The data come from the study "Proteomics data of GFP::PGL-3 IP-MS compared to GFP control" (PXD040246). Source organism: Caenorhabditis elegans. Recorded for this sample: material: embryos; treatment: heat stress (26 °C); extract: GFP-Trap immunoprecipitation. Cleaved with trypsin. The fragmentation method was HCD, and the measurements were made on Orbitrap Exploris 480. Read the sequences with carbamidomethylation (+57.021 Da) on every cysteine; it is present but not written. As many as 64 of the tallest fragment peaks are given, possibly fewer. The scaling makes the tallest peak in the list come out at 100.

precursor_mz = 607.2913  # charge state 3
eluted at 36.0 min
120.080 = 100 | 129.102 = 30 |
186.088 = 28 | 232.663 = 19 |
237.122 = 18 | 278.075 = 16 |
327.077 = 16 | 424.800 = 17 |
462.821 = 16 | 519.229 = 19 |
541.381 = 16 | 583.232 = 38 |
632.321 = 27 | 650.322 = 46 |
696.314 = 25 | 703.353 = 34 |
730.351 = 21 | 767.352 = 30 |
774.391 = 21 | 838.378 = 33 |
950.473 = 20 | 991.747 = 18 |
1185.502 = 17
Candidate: EHGIVNFGQAALNM[Oxidation]M[Oxidation]R
Certainty: 90%
Modifications: oxidation on M14 and oxidation on M15
Formula: C76H122N24O24S2
Share of listed intensity explained: 64%
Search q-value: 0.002
Organism: Caenorhabditis elegans
Residues the ladder does not order: E1-N6, F7-Q9, N13-R16
Fragment annotation: immonium F (120.08), int GQ (186.09), y4-CH4SO (519.23), y4 (583.23), b6-H2O (632.32), b6 (650.32), y5 (696.31), y6-CH4SO (703.35), y6 (767.35), y7-CH4SO (774.39), y7 (838.38)